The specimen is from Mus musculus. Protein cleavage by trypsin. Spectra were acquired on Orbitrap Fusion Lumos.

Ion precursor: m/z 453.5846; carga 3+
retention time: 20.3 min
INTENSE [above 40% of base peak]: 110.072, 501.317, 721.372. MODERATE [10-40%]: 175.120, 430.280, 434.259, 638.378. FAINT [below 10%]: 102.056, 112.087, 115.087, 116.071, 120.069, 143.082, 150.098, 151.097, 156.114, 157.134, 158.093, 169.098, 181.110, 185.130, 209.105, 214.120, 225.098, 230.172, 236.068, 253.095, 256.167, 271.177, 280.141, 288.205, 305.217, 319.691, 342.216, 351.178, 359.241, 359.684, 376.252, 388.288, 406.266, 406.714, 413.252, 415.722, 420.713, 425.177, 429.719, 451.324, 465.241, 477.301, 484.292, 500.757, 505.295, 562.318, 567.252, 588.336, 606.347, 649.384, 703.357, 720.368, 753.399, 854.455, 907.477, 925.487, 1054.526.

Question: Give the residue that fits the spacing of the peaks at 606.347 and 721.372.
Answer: The gap comes to 115.025. The residue that fits is aspartate (D), residue mass 115.027.

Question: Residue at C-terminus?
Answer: Arginine, R.

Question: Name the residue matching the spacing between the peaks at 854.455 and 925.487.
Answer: The gap is 71.032, which matches alanine (A), residue mass 71.037.

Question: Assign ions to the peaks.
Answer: 175.120 (y1); 288.205 (y2); 359.241 (y3); 430.280 (y4); 501.317 (y5); 638.378 (y6); 319.691 (y6^2); 753.399 (y7); 854.455 (y8); 925.487 (y9); 434.259 (b1); 505.295 (b2); 606.347 (b3); 721.372 (b4); 429.719 (b5^2); 465.241 (b6^2); 500.757 (b7^2); 158.093 (y1-NH3); 271.177 (y2-NH3); 342.216 (y3-NH3); 413.252 (y4-NH3); 484.292 (y5-NH3); 907.477 (y9-H2O); 588.336 (b3-H2O); 703.357 (b4-H2O); 420.713 (b5-H2O^2); 406.266 (a1); 477.301 (a2); 115.087 (internal-AA-CO); 143.082 (internal-AA); 157.134 (internal-AL-CO); 181.110 (internal-HA-CO); 185.130 (internal-AL); 209.105 (internal-HA); 214.120 (internal-AAA); 225.098 (internal-DH-CO); 253.095 (internal-DH); 256.167 (internal-AAL); 280.141 (internal-HAA); 351.178 (internal-HAAA); 425.177 (internal-ATDH); 102.056 (imm(E)); 110.072 (imm(H)); 112.087 (imm(R-NH3)); 305.217 (intact tag)

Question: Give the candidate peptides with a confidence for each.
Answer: [TMTpro]-EATDHAAALR [0.99]

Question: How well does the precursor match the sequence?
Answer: Referenced to the computed m/z of 453.5831, the error is +3.3 ppm.

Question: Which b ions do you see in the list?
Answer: b1, b2, b3, b4, b5, b6 and b7.

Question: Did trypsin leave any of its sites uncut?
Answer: No site was missed.

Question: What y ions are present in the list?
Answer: y1, y2, y3, y4, y5, y6, y7, y8 and y9.